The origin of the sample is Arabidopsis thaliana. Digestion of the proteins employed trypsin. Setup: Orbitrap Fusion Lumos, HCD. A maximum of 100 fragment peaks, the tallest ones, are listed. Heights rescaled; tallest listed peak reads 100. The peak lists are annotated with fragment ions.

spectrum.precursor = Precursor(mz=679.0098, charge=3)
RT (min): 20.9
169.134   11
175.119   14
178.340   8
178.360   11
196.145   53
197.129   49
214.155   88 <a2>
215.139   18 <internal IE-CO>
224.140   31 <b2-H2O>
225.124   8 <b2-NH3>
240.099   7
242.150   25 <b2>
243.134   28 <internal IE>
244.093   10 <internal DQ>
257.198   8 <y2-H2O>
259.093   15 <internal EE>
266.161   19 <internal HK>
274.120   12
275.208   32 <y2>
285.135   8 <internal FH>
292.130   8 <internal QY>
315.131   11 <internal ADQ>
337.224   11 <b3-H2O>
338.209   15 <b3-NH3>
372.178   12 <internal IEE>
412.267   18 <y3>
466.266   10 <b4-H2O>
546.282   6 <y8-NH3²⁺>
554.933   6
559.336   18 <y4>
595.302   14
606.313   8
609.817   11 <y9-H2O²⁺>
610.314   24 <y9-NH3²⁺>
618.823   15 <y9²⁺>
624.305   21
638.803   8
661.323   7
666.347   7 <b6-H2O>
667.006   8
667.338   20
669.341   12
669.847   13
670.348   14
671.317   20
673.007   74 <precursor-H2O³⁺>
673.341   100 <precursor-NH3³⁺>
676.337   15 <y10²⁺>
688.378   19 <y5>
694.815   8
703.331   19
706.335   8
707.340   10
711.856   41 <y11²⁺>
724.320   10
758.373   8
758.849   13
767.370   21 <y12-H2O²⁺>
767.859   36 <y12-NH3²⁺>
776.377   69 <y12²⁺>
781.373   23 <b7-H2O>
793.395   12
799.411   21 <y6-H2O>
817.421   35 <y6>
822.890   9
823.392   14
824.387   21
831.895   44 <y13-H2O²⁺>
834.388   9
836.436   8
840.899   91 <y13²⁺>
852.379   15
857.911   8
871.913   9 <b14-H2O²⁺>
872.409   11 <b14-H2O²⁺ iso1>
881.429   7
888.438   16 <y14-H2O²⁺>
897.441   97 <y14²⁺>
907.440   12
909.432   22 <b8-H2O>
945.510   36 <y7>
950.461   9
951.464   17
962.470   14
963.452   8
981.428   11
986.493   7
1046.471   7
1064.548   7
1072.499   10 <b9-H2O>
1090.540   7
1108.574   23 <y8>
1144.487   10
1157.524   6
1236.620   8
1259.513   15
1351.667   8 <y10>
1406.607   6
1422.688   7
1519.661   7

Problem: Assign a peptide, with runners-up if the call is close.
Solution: QIIEEADQYKEEFHKK
Probability: 99%

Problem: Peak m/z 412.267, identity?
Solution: That peak, m/z 412.267, is y3: the last 3 residues (HKK), charge 1+.

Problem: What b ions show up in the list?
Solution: b2.

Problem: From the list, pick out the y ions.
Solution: y2, y3, y4, y5, y6, y7, y8, y9, y10, y11, y12, y13 and y14.